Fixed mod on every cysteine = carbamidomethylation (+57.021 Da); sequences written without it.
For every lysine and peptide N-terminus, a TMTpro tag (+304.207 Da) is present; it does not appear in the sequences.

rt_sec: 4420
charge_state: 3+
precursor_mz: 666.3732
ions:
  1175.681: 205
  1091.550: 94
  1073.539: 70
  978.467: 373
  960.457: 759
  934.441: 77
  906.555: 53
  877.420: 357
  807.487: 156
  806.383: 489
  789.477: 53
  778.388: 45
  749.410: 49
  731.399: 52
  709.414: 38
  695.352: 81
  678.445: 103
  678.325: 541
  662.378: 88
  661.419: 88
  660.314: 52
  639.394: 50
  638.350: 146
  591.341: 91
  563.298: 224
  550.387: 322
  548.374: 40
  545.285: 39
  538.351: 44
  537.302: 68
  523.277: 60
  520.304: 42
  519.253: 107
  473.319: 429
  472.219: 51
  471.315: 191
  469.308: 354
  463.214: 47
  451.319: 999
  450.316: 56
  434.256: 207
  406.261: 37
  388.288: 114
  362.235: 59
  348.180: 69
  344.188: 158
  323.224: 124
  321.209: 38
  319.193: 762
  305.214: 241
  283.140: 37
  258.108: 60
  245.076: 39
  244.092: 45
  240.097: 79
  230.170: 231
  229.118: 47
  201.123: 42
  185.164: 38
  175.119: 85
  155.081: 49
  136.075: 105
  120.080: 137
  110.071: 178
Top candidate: EEDQATLVEQVK
Assignment confidence: high, 99%
PTMs: only the fixed ones
Formula: C74[13C]14H147N17[15N]4O30
Cleavages seen: 11 of 11
Protein: Serine/Arginine-related protein 53 (Rsrc1, Q9DBU6)
Precursor neutral mass: 1996.098 Da
Explained peaks: 201.123 int VE-CO | 229.118 int VE | 240.097 int EQ-H2O | 244.092 int DQ | 245.076 int ED | 258.108 int EQ | 305.214 cleaved tag | 406.261 a1 | 434.256 b1 | 451.319 y1 | 545.285 b2-H2O | 550.387 y2 | 563.298 b2 | 660.314 b3-H2O | 661.419 y3-NH3 | 678.325 b3 | 678.445 y3 | 778.388 a4 | 789.477 y4-H2O | 806.383 b4 | 807.487 y4 | 877.420 b5 | 906.555 y5 | 960.457 b6-H2O | 978.467 b6 | 1073.539 b7-H2O | 1091.550 b7
Probably mixed in: GTGAASFDEFGNSK/3 at m/z 666.01, with 520.304 b3 | 538.351 y2 | 591.341 b4 | 662.378 b5 | 709.414 y4 | 749.410 b6

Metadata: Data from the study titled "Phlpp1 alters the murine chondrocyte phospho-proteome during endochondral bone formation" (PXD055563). The sample was obtained from Mus musculus. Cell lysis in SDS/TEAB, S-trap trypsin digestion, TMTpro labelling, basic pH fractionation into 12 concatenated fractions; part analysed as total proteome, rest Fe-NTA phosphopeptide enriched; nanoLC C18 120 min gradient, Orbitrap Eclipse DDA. Sample details: material: chondrocytes; extract: total protein (unenriched); fraction: 01. Digestion of the proteins employed trypsin.